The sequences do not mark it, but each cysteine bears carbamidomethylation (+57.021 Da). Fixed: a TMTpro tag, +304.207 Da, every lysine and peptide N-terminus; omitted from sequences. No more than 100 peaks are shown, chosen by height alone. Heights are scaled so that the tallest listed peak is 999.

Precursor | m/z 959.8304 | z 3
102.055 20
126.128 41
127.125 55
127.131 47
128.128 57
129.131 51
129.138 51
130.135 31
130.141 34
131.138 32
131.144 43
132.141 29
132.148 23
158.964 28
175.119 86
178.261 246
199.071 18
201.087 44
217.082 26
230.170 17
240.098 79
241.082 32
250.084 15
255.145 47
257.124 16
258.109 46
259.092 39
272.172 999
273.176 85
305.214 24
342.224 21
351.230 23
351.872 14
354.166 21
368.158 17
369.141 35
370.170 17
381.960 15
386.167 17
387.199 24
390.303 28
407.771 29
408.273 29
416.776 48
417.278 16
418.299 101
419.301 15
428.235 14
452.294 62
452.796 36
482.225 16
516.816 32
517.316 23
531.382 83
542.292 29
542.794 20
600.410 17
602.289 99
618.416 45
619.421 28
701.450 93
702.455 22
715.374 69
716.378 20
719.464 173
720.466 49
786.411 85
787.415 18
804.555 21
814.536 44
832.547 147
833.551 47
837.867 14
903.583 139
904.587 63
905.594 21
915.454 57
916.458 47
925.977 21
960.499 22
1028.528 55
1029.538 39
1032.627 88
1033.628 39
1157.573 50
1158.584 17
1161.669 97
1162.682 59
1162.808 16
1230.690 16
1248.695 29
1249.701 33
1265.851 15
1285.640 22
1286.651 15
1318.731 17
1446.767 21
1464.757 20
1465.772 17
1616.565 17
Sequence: LLSTLAEESSEQQELEALSQDPR - 99%
Molecular formula: C115[13C]7H202N30[15N]2O47
Monoisotopic mass: 2876.4576 Da
Mass error: +4.1 ppm
Matched intensity: 79%
Cleavages seen: 18 of 22
Protein match: Nitric oxide synthase 3 (Nos3, P70313)
Protein positions: 875-897
Taxon: Mus musculus
Neutral mass: 2876.469 Da
Order taken from the database: S10-Q12, E14-L15, S19-Q20
Explained peaks: y1 at 175.12; y2 at 272.17; y3 at 387.20; y5 at 602.29; y6 at 715.37; y7 at 786.41; y8 at 915.45; y10 at 1157.57; y11 at 1285.64; b1 at 418.30; b2 at 531.38; b3 at 618.42; b4 at 719.46; b5 at 832.55; b6 at 903.58; b7 at 1032.63; b8 at 1161.67; b9 at 1248.70; y2-NH3 at 255.15; y3-NH3 at 370.17; b3-H2O at 600.41; b4-H2O at 701.45; b5-H2O at 814.54; b9-H2O at 1230.69; b11-H2O at 1446.77; a1 at 390.30; a5 at 804.56; internal ES-H2O at 199.07; internal AE at 201.09; internal ES at 217.08; internal EQ-H2O at 240.10; internal EE-H2O at 241.08; internal QQ at 257.12; internal EQ at 258.11; internal EE at 259.09; internal EQQ-H2O at 368.16; internal EQQ at 386.17; imm. E at 102.06; tag ion at 305.21; reporter at 126.13; reporter at 127.13; reporter at 127.13; reporter at 128.13; reporter at 129.13; reporter at 129.14; reporter at 130.14; reporter at 130.14; reporter at 131.14; reporter at 131.14; reporter at 132.14; reporter at 132.15; y2 M+1 at 273.18; b1 M+1 at 419.30; b3 M+1 at 619.42; b4-H2O M+1 at 702.46; y6 M+1 at 716.38; b4 M+1 at 720.47; y7 M+1 at 787.42; b5 M+1 at 833.55; b6 M+1 at 904.59; b6 M+2 at 905.59; y8 M+1 at 916.46; b7 M+1 at 1033.63; y10 M+1 at 1158.58; b9 M+1 at 1249.70; y11 M+1 at 1286.65

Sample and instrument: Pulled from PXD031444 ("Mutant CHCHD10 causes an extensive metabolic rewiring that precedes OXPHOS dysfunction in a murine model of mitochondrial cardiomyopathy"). organism=Mus musculus. Proteolysis: trypsin. Fragment spectra were generated by HCD and measured on Orbitrap Fusion Lumos.